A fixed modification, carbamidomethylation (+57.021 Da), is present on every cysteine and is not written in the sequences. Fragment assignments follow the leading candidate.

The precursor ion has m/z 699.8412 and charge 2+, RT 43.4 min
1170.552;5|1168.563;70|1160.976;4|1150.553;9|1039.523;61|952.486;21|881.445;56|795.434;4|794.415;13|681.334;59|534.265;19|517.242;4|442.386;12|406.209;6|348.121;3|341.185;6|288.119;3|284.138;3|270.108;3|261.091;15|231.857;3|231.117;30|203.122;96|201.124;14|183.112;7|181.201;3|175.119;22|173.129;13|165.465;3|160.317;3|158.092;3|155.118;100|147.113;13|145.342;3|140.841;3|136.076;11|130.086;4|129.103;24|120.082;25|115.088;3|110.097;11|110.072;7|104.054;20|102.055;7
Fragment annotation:
| m/z | ion |
|---|---|
| 175.119 | y1 +R |
| 406.209 | y4 +SGS |
| 534.265 | y5 +Q |
| 681.334 | y6 +F |
| 794.415 | y7 +L |
| 881.445 | y8 +S |
| 952.486 | y9 +A |
| 1039.523 | y10 +S |
| 1168.563 | y11 +E |
| 231.117 | b2 +VM |
| 158.092 | y1-17 |
| 517.242 | y5-17 |
| 1150.553 | y11-18 |
| 203.122 | a2 |
| 173.129 | internal SL-28 |
| 183.112 | internal SL-18 |
| 201.124 | internal SL |
| 261.091 | internal ME |
| 270.108 | internal ESA-18 |
| 288.119 | internal ESA |
| 348.121 | internal MES |
| 102.055 | imm(E) |
| 104.054 | imm(M) |
| 120.082 | imm(F) |
Top hit: VMESASLFQSGSR
Estimated probability: 99%
Modified residues: none | Chemical formula: C58H95N17O21S | Intensity explained: 72% | Bond coverage: 9 of 12 | Protein match: Transcriptional regulator MraZ (mraZ, A0A0B7GVW3) | Position in protein: 60-72 | Order not shown by the fragments: V1-M2, S10-S12

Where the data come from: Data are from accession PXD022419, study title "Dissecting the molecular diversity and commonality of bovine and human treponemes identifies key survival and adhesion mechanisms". Sample conditions: material: cell pellet. For digestion, trypsin was used. Note that the instrument was Q Exactive.